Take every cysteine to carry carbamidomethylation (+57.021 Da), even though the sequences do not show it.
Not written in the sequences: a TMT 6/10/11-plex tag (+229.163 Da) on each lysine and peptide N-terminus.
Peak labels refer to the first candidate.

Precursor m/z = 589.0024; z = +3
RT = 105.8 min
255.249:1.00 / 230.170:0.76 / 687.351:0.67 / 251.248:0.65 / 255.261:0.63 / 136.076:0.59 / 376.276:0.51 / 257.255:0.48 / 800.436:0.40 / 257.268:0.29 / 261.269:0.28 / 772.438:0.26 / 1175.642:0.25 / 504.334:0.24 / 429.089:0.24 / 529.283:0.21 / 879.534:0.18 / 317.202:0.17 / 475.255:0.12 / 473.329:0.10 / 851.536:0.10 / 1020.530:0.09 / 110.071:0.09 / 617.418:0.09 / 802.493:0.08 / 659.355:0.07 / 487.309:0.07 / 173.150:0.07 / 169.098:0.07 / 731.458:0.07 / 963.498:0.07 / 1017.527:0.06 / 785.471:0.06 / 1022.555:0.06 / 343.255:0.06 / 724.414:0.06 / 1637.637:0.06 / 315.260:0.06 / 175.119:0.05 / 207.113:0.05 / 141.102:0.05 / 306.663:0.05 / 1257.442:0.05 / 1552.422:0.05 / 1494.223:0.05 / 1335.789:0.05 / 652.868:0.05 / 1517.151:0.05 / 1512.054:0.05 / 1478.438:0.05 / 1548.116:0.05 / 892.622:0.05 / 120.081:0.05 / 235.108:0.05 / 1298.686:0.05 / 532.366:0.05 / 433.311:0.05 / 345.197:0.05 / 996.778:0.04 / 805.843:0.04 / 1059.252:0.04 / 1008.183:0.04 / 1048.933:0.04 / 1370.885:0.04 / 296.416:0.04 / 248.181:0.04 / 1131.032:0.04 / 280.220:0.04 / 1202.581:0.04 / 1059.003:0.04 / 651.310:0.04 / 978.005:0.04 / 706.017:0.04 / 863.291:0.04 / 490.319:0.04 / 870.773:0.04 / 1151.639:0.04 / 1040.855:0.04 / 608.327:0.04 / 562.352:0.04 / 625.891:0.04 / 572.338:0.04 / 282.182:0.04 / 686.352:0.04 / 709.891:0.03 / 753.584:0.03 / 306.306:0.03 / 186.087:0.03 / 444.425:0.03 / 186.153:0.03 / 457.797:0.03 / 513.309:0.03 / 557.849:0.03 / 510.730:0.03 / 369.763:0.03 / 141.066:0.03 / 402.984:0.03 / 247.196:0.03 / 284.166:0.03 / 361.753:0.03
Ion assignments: 376.276 y1 +K, 504.334 y2 +Q, 617.418 y3 +L, 731.458 y4 +N, 802.493 y5 +A, 317.202 b1 +S, 529.283 b3 +PD, 687.351 b5 +TG, 800.436 b6 +L, 963.498 b7 +Y, 487.309 y2-NH3, 785.471 y5-NH3, 659.355 a5, 772.438 a6, 136.076 imm Y, 230.170 intact tag
Candidates, best first:
- SPDTGLYANLQK | secure, 99%
Formula: C73[13C]8H131N17[15N]2O24
Monoisotopic mass: 1763.9823 Da
Intensity explained: 37%
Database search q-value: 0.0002
Protein: NAD-dependent protein deacetylase (A0A3Q2CTF2)
Position in protein: 98-109
Organism: Cyprinodon variegatus
Observed mass: 1763.985 Da

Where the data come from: Organism of origin: Cyprinodon variegatus. Digestion was done with trypsin. Recorded on LTQ Orbitrap Elite.